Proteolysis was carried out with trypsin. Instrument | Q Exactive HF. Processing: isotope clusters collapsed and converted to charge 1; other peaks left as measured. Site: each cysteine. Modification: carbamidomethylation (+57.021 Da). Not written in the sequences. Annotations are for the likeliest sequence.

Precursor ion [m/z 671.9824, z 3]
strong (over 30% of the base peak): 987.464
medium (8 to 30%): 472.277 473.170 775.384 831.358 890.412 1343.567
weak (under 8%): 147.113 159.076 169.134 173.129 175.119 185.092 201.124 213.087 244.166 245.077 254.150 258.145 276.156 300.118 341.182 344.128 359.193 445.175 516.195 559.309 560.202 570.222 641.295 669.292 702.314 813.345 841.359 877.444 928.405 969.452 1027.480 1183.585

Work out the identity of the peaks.
y1 +K	147.11
y2 +E	276.16
y4 +PV	472.28
y5 +S	559.31
y7 +SE	775.38
y8 +D	890.41
y9 +P	987.46
y11 +PV	1183.59
b2 +AS	159.08
b4 +LS	359.19
b7 +PMD	702.31
b8 +E	831.36
b9 +P	928.41
b10 +V	1027.48
y2-18	258.15
y9-18	969.45
b3-18	254.15
b4-18	341.18
b8-18	813.35
a3	244.17
internal SL-28	173.13
internal SP	185.09
internal SL	201.12
internal PD	213.09
internal DE	245.08
internal PDS	300.12
internal PMD	344.13
internal PMDE	473.17
internal PDSES	516.20
internal PMDEP	570.22
internal PMDEPV	669.29

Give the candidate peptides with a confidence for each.
1) ASLSPMDEPVPDSESPVEK, very high, 99%

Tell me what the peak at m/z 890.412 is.
m/z 890.412 is due to y8, that is, the last 8 residues (DSESPVEK), charge 1+.

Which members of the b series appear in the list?
b2, b4, b7, b8, b9 and b10.

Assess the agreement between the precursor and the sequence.
The m/z should be 671.9822 in theory, so the error is +0.3 ppm.

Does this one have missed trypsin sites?
The peptide contains none.